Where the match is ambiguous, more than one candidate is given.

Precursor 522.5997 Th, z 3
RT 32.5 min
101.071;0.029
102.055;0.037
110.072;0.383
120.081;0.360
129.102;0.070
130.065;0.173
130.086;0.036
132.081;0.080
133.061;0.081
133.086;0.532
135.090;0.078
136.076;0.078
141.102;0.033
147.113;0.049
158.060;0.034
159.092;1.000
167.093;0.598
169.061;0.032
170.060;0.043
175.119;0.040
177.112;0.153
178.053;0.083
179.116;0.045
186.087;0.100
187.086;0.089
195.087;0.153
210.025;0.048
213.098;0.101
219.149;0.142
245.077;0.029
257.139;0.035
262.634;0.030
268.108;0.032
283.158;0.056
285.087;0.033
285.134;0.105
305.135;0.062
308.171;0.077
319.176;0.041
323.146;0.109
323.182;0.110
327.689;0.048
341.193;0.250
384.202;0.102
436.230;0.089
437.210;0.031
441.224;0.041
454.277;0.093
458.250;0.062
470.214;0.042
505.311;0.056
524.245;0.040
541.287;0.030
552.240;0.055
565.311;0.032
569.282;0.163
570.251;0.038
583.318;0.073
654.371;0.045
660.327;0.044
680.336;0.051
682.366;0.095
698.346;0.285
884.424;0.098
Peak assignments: y1 +K 147.113 | y2 +H[Carbamidomethyl] 341.193 | y3 +L 454.277 | y4 +E 583.318 | y5 +D 698.346 | y6 +W 884.424 | y10++ 660.327 | b3 +VFH 384.202 | b4 +G 441.224 | b5 +Q 569.282 | b6 +L 682.366 | y1-H2O 129.102 | y1-NH3 130.086 | y2-H2O 323.182 | y4-H2O 565.311 | y4-H2O++ 283.158 | y5-H2O 680.336 | a2 219.149 | a5 541.287 | a6 654.371 | internal HG-CO 167.093 | internal GQ 186.087 | internal HG 195.087 | internal DE 245.077 | internal FH-CO 257.139 | internal FH 285.134 | internal LH[Carbamidomethyl] 308.171 | internal HGQ 323.146 | internal HGQL 436.230 | internal ELH[Carbamidomethyl] 437.210 | internal FHGQ 470.214 | internal DELH[Carbamidomethyl] 552.240 | Imm-Q 101.071 | Imm-E 102.055 | Imm-H 110.072 | Imm-F 120.081 | Imm-W 159.092
Sequence: VFHGQLWDELH[Carbamidomethyl]K
P(correct): 90%
Calculated mass: 1564.7787 Da
Mass error: -0.9 ppm
Backbone bonds with an ion: 10 of 11
Measured neutral mass: 1564.777 Da
Residues the ladder does not order: V1-F2

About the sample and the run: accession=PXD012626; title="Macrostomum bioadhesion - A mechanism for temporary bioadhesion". The sample under study is from Macrostomum lignano. Conditions of this sample: strain: DV1; material: adhesive footprints. For digestion, trypsin was used. The measurements used Q Exactive as the mass spectrometer and HCD for fragmentation.